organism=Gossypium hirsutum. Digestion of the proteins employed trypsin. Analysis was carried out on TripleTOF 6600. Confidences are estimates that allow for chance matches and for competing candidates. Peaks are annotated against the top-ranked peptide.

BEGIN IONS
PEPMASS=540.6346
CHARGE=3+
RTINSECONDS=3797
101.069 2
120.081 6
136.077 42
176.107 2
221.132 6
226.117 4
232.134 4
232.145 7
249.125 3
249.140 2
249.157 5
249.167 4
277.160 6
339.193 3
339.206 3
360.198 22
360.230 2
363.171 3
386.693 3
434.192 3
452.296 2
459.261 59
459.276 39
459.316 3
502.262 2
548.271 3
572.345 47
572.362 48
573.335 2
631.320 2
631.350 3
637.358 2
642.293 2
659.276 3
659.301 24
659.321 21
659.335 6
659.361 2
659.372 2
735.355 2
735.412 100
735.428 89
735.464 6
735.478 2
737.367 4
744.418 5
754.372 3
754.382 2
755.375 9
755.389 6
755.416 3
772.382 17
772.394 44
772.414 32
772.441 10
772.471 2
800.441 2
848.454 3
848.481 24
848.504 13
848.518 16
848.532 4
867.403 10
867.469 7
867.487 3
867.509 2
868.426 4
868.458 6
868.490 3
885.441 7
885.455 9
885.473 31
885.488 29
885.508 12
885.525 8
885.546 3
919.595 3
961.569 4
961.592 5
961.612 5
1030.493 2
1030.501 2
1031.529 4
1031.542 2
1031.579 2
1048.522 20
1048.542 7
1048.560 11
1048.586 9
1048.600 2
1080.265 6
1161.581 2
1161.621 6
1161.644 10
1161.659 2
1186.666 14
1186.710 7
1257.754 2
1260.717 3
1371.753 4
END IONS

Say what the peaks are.
735.41,y6
459.26,y4
572.35,y5
772.39,b7
136.08,immonium Y
885.49,b8
360.20,y3
659.32,b6
848.50,y7
755.38,b7-NH3
1048.54,b9
1186.71,y10
867.47,b8-H2O
232.15,y2
1161.62,b10
221.13,a2
120.08,immonium F
868.46,b8-NH3
961.59,y8
1371.75,y12
1031.53,b9-NH3
249.13,b2
363.17,b3
1260.72,b11
339.21,internal-PQL
642.29,b6-NH3
754.38,b7-H2O
1257.75,y11
631.32,a6

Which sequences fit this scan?
FTNAPQLLYIVQGR (very strong, 99%)